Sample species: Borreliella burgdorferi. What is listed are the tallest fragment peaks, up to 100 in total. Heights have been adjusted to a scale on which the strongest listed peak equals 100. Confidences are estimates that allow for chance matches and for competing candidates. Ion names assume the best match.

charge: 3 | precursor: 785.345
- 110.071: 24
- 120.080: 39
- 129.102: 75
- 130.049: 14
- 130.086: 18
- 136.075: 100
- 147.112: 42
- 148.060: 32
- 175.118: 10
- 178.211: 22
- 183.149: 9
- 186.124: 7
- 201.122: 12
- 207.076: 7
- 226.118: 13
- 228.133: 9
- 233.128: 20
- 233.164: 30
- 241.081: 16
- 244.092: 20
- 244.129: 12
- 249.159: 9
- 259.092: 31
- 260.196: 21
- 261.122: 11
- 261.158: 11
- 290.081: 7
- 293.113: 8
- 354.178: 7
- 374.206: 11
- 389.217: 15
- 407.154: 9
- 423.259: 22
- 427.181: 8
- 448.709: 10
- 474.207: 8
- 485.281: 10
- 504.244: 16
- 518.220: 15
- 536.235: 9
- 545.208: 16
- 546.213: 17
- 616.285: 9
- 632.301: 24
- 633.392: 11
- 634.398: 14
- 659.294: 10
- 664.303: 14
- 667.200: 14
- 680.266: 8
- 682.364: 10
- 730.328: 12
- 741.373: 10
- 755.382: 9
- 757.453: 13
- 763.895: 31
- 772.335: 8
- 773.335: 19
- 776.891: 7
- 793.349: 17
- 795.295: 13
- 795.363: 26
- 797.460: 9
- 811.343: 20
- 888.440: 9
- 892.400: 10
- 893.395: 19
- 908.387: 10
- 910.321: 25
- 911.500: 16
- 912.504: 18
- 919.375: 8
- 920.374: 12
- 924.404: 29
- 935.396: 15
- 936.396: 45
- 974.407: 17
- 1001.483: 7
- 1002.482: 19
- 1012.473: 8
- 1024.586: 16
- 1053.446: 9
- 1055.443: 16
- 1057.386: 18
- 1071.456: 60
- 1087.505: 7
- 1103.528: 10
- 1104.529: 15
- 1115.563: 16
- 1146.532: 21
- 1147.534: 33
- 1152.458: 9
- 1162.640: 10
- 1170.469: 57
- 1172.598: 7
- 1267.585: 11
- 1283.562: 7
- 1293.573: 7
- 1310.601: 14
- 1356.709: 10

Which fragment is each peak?
148.06 is y1, 811.34 is y6, 974.41 is y7, 1071.46 is y8, 536.24 is y8++, 261.16 is b2, 664.30 is b5, 793.35 is b6, 1055.44 is b8, 1170.47 is b9, 1283.56 is b10, 772.34 is b12++, 130.05 is y1-H2O, 259.09 is y2-H2O, 1053.45 is y8-H2O, 244.13 is b4-NH3++, 1152.46 is b9-H2O, 233.16 is a2, 374.21 is internal IPY, 389.22 is internal PYK, 407.15 is internal DQY, 504.24 is internal PYKD, 632.30 is internal PYKDQ, 795.36 is internal PYKDQY, 120.08 is immonium F, 136.08 is immonium Y

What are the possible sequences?
IFDKC[+57.0215]EFDDIPYKDQYEE
Match probability: 0.99

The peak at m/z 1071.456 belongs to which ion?
m/z 1071.456 is identified as y8, representing the last 8 residues (PYKDQYEE), charge 1+.

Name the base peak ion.
The peak at m/z 136.075 is the ion immonium Y, which here means the immonium ion of tyrosine.

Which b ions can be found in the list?
b2, b5, b6, b8, b9, b10 and b12.

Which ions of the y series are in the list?
y1, y6, y7 and y8.